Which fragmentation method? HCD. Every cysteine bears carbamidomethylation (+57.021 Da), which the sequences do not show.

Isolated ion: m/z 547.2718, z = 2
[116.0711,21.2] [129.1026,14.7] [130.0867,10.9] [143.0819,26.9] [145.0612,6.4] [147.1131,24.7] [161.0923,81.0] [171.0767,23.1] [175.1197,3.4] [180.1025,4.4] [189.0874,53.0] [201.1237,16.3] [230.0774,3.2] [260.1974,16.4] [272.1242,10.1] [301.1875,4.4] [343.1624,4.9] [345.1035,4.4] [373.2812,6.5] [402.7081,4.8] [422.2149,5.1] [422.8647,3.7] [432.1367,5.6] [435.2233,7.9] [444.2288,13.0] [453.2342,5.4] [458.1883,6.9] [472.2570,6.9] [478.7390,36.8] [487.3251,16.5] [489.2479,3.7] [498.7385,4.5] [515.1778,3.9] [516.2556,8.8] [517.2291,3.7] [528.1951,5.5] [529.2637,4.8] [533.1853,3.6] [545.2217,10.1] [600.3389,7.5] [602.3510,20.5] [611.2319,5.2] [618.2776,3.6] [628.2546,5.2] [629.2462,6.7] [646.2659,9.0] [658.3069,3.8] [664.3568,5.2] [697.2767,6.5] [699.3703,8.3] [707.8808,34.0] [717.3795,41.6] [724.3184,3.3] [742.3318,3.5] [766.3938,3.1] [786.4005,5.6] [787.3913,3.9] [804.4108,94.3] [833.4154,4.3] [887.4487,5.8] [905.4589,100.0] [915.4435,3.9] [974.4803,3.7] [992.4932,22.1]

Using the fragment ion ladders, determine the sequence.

At charge 2+, a precursor m/z of 547.2718 gives a neutral mass of 1092.529 Da.

y series, C-terminal residue first, counted from water plus a proton (19.018):
y1 147.1131: +128.0953 = K
y2 260.1974: +113.0843 = L/I
y3 373.2812: +113.0838 = L/I
y4 487.3251: +114.0439 = N
y5 602.3510: +115.0259 = D
y6 717.3795: +115.0285 = D
y7 804.4108: +87.0313 = S
y8 905.4589: +101.0481 = T
y9 992.4932: +87.0343 = S
Final y -> MH+: 101.04 = T

Calculated mass 1092.530 Da; matched peptide TSTSDDNLLK. The ladders do not distinguish L from I.

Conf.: firm, 99%
Annotated peaks:
- 147.1131: y1
- 260.1974: y2
- 373.2812: y3
- 487.3251: y4
- 602.3510: y5
- 717.3795: y6
- 804.4108: y7
- 402.7081: y7++
- 905.4589: y8
- 453.2342: y8++
- 992.4932: y9
- 189.0874: b2
- 129.1026: y1-H2O
- 130.0867: y1-NH3
- 699.3703: y6-H2O
- 786.4005: y7-H2O
- 787.3913: y7-NH3
- 887.4487: y8-H2O
- 444.2288: y8-H2O++
- 974.4803: y9-H2O
- 171.0767: b2-H2O
- 272.1242: b3-H2O
- 161.0923: a2
- 230.0774: internal DN
- 343.1624: internal DNL
- 345.1035: internal DDN
- 432.1367: internal SDDN
- 458.1883: internal DDNL